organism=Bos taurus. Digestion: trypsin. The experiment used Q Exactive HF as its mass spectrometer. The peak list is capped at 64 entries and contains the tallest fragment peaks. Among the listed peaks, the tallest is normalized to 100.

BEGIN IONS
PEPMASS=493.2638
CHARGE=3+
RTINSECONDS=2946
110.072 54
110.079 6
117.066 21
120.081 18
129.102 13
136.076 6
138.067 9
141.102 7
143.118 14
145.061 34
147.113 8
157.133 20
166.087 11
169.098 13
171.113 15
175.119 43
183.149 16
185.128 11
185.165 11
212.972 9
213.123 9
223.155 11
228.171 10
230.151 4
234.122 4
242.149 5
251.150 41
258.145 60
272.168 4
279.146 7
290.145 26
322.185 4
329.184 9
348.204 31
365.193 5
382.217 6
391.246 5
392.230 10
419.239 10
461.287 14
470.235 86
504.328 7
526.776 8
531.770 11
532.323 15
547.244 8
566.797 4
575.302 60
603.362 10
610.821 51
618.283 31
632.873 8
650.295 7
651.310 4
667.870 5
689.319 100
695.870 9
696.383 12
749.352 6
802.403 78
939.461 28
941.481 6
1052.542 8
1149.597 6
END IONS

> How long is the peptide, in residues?
Number of residues: 14.

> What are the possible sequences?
{"SGLAPLHLAAQEDR": "99%"}

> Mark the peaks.
689.32 (y6), 470.24 (y8++), 802.40 (y7), 258.15 (b3), 575.30 (y10++), 110.07 (immonium H), 610.82 (y11++), 175.12 (y1), 251.15 (internal LH), 145.06 (b2), 348.20 (internal PLH), 618.28 (y5), 939.46 (y8), 290.15 (y2), 117.07 (a2), 157.13 (internal LA-CO), 171.11 (internal GL), 532.32 (internal PLHLA), 143.12 (internal GL-CO), 461.29 (internal PLHL), 169.10 (internal AP), 223.16 (internal LH-CO), 185.13 (internal LA), 419.24 (internal APLH), 603.36 (internal PLHLAA), 695.87 (y13++), 329.18 (b4), 526.78 (y9++), 547.24 (y4), 1052.54 (y9), 141.10 (internal AP-CO), 1149.60 (y10), 242.15 (internal GLA), 230.15 (a3), 322.19 (internal HLA)

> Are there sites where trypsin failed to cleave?
The peptide contains none.